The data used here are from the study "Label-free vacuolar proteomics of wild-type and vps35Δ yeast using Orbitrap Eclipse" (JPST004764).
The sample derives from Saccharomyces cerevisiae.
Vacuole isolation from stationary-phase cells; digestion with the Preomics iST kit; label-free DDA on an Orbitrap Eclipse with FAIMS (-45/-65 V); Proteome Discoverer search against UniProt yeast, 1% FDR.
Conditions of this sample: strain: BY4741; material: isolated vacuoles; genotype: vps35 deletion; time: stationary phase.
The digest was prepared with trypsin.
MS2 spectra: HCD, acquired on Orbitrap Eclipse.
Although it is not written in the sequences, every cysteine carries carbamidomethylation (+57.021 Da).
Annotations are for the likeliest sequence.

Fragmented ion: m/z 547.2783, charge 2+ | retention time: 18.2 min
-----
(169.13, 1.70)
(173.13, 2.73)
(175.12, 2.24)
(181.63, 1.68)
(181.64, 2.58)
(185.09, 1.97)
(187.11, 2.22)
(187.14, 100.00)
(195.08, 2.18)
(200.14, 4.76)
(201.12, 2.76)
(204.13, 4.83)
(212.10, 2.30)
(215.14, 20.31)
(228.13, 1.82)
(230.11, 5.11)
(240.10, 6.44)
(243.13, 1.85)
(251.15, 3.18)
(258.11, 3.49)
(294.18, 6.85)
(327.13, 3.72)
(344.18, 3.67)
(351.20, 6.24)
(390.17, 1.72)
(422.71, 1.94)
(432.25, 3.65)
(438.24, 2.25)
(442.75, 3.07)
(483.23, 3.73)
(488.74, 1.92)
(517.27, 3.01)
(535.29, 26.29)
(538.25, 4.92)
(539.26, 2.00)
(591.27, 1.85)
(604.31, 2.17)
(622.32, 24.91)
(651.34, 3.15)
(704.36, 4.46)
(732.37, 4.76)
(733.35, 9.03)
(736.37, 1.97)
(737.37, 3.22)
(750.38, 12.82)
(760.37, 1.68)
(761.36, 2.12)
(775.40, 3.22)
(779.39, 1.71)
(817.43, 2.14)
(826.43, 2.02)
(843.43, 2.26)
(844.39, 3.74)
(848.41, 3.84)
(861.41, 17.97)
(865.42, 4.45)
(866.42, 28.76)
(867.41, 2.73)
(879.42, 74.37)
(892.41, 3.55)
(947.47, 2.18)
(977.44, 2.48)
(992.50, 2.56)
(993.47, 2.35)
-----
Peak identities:
ion	m/z
a2	187.14
y8	879.42
y5	535.29
y6	622.32
b2	215.14
y8-H2O	861.41
y7	750.38
y7-NH3	733.35
int EQ-H2O	240.10
y3	351.20
int EQ-CO	230.11
y2	204.13
y7-H2O	732.37
b3	344.18
int EQ	258.11
y5-H2O	517.27
y9	992.50
y4	438.24
y6-H2O	604.31
int SP	185.09
int IE	243.13
Putative peptide: TIEQSPSFGK (confidence 0.99)
Elemental formula: C48H76N12O17; Theoretical neutral mass: 1092.5451 Da; Explained intensity: 69%; Source protein: ATP synthase subunit gamma, mitochondrial (ATP3, P38077); Protein's organism: Saccharomyces cerevisiae; Neutral mass: 1092.542 Da